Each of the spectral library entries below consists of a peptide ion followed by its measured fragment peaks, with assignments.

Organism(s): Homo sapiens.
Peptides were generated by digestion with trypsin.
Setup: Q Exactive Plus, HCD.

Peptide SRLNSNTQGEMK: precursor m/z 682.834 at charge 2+
129.103 999 y1-18
130.087 377 y1-17
136.075 110
147.113 729 y1
175.119 190
187.072 68 internal GE
227.113 186 b2-17
244.141 87 b2
244.165 72
255.098 79
260.143 106 y2-18
272.172 119
278.154 722 y2
386.706 75
389.185 118 y3-18
407.193 62 y3
464.218 267 y4
479.738 124 b9^2+
584.642 75
592.278 77 y5
618.324 85
650.316 75
654.337 70 b6-18
665.332 63
672.339 116 b6
673.827 132 prec-18^2+
674.320 157 prec-17^2+
745.396 81 a7
773.390 127 b7
857.421 65
873.451 120 a8
901.447 210 b8
958.465 212 b9
1008.442 122 y9
1059.516 331 a10
1087.516 900 b10
1121.530 75 y10
1190.559 163 a11
1218.556 221 b11
1236.554 72
Confidence: confident, 99%

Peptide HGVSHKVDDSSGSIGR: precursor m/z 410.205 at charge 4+
129.103 242
145.061 63 internal SG
157.061 52
158.093 151 y1-17
171.113 89 internal IG
172.109 60
173.129 222
175.119 303 y1
185.056 57
195.088 255 b2
212.140 57
215.115 221 y2-17
225.099 54 internal SH
232.141 999 y2
236.138 110 y5-18^2+
245.630 124
259.628 80 b5^2+
276.146 84 b3-18
294.156 136 b3
323.675 164 b6^2+
328.198 58 y3-17
339.831 73
345.225 536 y3
353.193 67 a4
363.177 109 b4-18
373.210 79 b7^2+
381.188 145 b4
430.723 215 b8^2+
432.258 380 y4
442.723 53
456.720 67
471.270 145 y5-18
488.237 97 b9^2+
489.280 590 y5
490.276 120
500.237 135 b5-18
518.247 173 b5
535.274 185
558.302 97 y6-18
576.311 125 y6
Confidence: confident, 99%